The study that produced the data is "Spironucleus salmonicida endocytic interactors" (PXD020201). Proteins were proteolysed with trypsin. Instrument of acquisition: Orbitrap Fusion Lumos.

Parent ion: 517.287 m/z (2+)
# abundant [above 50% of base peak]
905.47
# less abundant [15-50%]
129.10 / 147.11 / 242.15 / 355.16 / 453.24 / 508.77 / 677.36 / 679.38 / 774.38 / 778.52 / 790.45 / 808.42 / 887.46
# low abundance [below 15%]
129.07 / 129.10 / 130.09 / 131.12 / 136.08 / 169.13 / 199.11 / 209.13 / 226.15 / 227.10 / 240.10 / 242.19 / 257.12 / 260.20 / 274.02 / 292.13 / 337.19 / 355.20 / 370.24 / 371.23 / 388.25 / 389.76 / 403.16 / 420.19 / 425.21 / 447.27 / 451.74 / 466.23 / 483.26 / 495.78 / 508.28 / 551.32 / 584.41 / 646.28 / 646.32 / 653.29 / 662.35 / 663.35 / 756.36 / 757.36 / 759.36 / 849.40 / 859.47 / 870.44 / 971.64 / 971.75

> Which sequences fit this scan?
KPEQYQLK (0.99)

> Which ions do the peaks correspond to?
- y1, 147.11
- y2, 260.20
- y3, 388.25
- y4, 551.32
- y5, 679.38
- y6, 808.42
- y7, 905.47
- y7^2+, 453.24
- b2, 226.15
- b3, 355.20
- b4, 483.26
- b5, 646.32
- b6, 774.38
- b7, 887.46
- y1-H2O, 129.10
- y1-NH3, 130.09
- y2-H2O, 242.19
- y3-H2O, 370.24
- y3-NH3, 371.23
- y5-NH3, 662.35
- b2-NH3, 209.13
- b3-H2O, 337.19
- b4-NH3, 466.23
- b6-H2O, 756.36
- b6-NH3, 757.36
- b7-NH3, 870.44
- a7, 859.47
- precursor-H2O^2+, 508.28
- precursor-NH3^2+, 508.77
- int(PE-CO), 199.11
- int(PE), 227.10
- int(QL), 242.15
- int(QY), 292.13
- int(PEQ), 355.16
- int(QYQ), 420.19
- int(PEQYQ), 646.28
- int(PEQYQL), 759.36
- immonium Y, 136.08

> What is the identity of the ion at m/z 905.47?
The peak at m/z 905.47 belongs to y7, i.e. the last 7 residues (PEQYQLK), charge 1+.

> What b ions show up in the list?
b2, b3, b4, b5, b6 and b7.

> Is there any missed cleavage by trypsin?
None.

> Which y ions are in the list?
y1, y2, y3, y4, y5, y6 and y7.